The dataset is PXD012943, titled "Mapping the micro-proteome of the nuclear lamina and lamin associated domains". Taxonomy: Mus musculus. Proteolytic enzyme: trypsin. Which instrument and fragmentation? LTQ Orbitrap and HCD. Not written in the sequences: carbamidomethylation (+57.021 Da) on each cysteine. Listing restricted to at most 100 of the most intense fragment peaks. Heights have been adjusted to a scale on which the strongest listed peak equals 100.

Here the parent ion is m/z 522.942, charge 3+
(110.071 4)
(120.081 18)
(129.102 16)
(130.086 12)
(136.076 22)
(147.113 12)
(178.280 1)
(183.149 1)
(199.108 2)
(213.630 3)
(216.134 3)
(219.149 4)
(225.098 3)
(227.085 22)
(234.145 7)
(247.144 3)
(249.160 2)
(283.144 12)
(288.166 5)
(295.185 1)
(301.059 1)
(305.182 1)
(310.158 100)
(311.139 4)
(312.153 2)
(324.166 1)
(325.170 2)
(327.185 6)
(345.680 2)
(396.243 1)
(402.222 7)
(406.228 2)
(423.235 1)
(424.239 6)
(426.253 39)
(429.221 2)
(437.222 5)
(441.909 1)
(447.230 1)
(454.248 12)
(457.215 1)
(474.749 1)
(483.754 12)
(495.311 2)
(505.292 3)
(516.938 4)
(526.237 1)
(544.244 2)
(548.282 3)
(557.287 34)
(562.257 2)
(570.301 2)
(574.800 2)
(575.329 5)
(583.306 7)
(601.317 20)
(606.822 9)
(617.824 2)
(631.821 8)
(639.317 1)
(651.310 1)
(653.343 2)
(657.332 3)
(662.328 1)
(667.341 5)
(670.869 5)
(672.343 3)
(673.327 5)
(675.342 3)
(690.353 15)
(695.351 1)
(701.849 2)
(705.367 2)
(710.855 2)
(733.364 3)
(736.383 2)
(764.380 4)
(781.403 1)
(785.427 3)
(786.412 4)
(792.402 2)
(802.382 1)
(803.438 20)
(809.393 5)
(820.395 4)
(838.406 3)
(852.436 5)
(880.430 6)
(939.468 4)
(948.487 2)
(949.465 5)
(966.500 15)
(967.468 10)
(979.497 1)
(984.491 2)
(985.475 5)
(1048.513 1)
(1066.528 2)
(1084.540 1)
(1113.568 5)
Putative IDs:
  K[Biotin]VFYIDRNASK (highly likely)
Calculated monoisotopic mass: 1565.8024 Da
Intensity explained: 61%
From protein: Lysine-rich nucleolar protein 1 (Knop1, Q9Z2Q2)
Species: Mus musculus
Stretches of unproven order: none
Fragment ions: 147.113 (y(1)); 234.145 (y(2)); 305.182 (y(3)); 575.329 (y(5)); 288.166 (y(5)(2+)); 690.353 (y(6)); 345.680 (y(6)(2+)); 803.438 (y(7)); 402.222 (y(7)(2+)); 966.500 (y(8)); 483.754 (y(8)(2+)); 1113.568 (y(9)); 557.287 (y(9)(2+)); 606.822 (y(10)(2+)); 454.248 (b(2)); 601.317 (b(3)); 764.380 (b(4)); 574.800 (b(7)(2+)); 631.821 (b(8)(2+)); 667.341 (b(9)(2+)); 710.855 (b(10)(2+)); 129.102 (y(1)-H2O); 130.086 (y(1)-NH3); 216.134 (y(2)-H2O); 672.343 (y(6)-H2O); 673.327 (y(6)-NH3); 785.427 (y(7)-H2O); 786.412 (y(7)-NH3); 948.487 (y(8)-H2O); 949.465 (y(8)-NH3); 474.749 (y(8)-H2O(2+)); 548.282 (y(9)-H2O(2+)); 437.222 (b(2)-NH3); 583.306 (b(3)-H2O); 701.849 (b(10)-H2O(2+)); 327.185 (a(1)); 426.253 (a(2)); 736.383 (a(4)); 516.938 (prec-H2O(3+)); 219.149 (internal VF-CO); 247.144 (internal VF); 283.144 (internal FY-CO); 311.139 (internal FY); 429.221 (internal RNAS); 457.215 (internal DRNA); 120.081 (immonium F); 136.076 (immonium Y)